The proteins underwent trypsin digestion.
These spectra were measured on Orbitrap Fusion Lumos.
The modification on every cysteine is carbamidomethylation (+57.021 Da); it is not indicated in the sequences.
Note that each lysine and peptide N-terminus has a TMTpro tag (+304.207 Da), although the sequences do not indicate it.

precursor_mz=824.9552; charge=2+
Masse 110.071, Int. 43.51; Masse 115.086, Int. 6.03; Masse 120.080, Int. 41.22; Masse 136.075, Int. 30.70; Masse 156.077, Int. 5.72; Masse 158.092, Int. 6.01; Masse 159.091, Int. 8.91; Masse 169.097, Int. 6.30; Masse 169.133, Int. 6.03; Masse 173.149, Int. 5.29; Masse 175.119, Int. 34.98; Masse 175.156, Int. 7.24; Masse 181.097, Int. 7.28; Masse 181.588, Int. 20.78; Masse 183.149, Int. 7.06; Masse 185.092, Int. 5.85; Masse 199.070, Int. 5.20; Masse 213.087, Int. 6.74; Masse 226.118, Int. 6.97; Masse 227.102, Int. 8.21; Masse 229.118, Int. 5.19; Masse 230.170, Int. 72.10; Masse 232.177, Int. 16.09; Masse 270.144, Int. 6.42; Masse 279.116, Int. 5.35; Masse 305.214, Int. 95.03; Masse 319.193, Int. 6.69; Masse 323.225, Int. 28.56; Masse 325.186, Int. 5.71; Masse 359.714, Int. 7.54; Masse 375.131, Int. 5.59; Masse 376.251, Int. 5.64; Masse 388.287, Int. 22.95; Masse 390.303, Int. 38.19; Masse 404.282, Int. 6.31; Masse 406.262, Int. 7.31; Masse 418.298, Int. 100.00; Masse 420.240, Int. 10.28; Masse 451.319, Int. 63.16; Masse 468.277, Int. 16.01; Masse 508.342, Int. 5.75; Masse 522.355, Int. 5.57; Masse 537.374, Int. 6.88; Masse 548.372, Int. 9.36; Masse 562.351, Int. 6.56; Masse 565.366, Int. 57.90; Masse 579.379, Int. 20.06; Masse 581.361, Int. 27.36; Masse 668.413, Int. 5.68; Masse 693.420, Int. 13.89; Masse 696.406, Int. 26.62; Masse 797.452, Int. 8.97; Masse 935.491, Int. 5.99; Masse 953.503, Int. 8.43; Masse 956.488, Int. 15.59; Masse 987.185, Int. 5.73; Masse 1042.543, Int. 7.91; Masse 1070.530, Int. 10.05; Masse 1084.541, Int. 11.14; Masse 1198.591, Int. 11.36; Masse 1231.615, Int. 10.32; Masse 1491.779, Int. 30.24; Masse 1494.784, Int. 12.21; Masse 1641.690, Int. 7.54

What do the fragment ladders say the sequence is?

The precursor at m/z 824.9552 with charge 2+ has a neutral mass of 1647.896 Da.

Here is the y series, read from the C-terminus and starting from water plus a proton (19.018):
y1 451.319: +432.301 = K(+304.21)
y2 579.379: +128.060 = Q
y3 693.420: +114.041 = N
y5 953.503: +260.083 = a gap that could be E + M
y6 1084.541: +131.038 = M
y7 1231.615: +147.074 = F
From the last y ion to the whole peptide (MH+): 417.29 = L/I with the terminal +304.21

b ladder, starting at 1.007 for a proton, read from the N-terminus:
b1 418.298: +417.291 = L/I with the terminal +304.21
b2 565.366: +147.068 = F
b3 696.406: +131.040 = M
b5 956.488: +260.082 = a gap that could be E + M
b6 1070.530: +114.042 = N
b7 1198.591: +128.061 = Q
Mass difference, last b ion to MH+ minus H2O: 432.30 = K(+304.21)

From these steps alone: LFM[260.082 Da]NQK. Leu and Ile weigh the same, so both are written L.

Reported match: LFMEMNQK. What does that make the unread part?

260.082: EM, 260.083 by calculation
The whole peptide comes to 1647.897 Da, against 1647.896 measured.

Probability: 0.99
Annotated peaks:
immonium F: 120.080
internal FM: 279.116
cleaved tag: 305.214
internal EMN: 375.131
a1: 390.303
b1: 418.298
y1: 451.319
a2: 537.374
y2-17: 562.351
b2: 565.366
y2: 579.379
a3: 668.413
y3: 693.420
b3: 696.406
y5-18: 935.491
y5: 953.503
b5: 956.488
a6: 1042.543
b6: 1070.530
y6: 1084.541
b7: 1198.591
y7: 1231.615